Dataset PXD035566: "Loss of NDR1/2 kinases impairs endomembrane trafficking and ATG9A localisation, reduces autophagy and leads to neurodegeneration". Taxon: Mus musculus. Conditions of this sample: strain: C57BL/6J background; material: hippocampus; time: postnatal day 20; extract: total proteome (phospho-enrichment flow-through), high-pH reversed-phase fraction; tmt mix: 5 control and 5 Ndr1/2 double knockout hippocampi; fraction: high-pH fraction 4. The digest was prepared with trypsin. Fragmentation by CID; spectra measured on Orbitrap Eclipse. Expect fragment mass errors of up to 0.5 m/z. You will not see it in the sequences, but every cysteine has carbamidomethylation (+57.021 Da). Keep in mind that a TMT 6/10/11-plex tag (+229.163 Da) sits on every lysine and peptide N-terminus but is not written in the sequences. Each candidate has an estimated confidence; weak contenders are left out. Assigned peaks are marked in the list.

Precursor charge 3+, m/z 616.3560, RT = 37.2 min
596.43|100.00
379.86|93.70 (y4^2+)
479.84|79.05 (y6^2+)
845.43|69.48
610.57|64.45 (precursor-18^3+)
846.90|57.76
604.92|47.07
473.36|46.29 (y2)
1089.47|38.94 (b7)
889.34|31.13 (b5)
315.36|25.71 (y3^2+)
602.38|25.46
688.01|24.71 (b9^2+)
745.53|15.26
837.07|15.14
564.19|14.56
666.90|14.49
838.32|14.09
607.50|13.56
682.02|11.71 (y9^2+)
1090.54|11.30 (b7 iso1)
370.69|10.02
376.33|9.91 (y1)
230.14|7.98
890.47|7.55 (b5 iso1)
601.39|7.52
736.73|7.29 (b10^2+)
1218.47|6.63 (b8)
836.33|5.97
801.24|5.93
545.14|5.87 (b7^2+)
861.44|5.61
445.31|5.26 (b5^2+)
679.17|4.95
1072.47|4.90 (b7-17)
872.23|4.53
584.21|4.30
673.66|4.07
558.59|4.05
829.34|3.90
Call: VRFQEAEERPK
Conf.: 0.99
Modifications: only the fixed ones; Molecular formula: C76[13C]8H137N21[15N]2O23; Calculated monoisotopic mass: 1846.0467 Da; Precursor error: -0.3 ppm; Intensity explained: 51%; Bonds covered: 6 of 10; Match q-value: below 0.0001; Taxon: Mus musculus; Stretches of unproven order: V1-R2, F3-E5, A6-E7